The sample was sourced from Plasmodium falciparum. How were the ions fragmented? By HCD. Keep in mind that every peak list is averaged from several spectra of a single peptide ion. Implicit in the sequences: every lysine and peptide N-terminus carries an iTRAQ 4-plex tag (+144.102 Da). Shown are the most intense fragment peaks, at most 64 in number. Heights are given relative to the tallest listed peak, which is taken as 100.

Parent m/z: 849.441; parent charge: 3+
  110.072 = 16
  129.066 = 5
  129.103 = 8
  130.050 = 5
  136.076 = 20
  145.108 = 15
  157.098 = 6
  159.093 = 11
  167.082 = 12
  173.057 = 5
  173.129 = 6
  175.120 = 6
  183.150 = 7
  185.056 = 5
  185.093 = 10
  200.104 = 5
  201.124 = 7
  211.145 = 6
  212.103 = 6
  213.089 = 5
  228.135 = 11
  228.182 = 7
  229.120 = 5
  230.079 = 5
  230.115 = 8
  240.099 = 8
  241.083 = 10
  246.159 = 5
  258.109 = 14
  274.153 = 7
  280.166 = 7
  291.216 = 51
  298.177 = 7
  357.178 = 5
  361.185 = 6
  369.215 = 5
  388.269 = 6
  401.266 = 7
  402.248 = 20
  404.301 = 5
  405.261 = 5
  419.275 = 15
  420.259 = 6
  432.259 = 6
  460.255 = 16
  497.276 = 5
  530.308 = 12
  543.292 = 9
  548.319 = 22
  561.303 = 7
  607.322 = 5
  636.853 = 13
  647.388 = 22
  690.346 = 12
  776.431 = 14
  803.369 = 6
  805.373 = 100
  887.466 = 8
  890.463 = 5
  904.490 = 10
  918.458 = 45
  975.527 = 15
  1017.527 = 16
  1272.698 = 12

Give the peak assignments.
y_1 +K 291.216, y_2 +Q 419.275, y_3 +E 548.319, y_4 +V 647.388, y_5 +E 776.431, y_6 +Q 904.490, y_7 +A 975.527, y_10 +PSL 1272.698, y_10^2+ 636.853, b_1 +E 274.153, b_2 +S 361.185, b_3 +V 460.255, b_4 +T 561.303, b_5 +E 690.346, b_6 +D 805.373, b_7 +I 918.458, b_8 +V 1017.527, y_2-18 401.266, y_2-17 402.248, y_3-18 530.308, y_6-17 887.466, b_4-18 543.292, a_1 246.159, a_3 432.259, a_7 890.463, internal PS-28 157.098, internal PS-18 167.082, internal VT-28 173.129, internal PS 185.093, internal AQ 200.104, internal VT 201.124, internal VQ 228.135, internal DI 229.120, internal QE-28 230.115, internal QE-18 240.099, internal QE 258.109, internal PSL-18 280.166, internal PSL 298.177, internal VQE 357.178, internal PSLA 369.215, internal PSLAQ 497.276, whole tag 145.108

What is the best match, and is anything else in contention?
ESVTEDIVQEPSLAQEVEQK
Confidence: high, 99%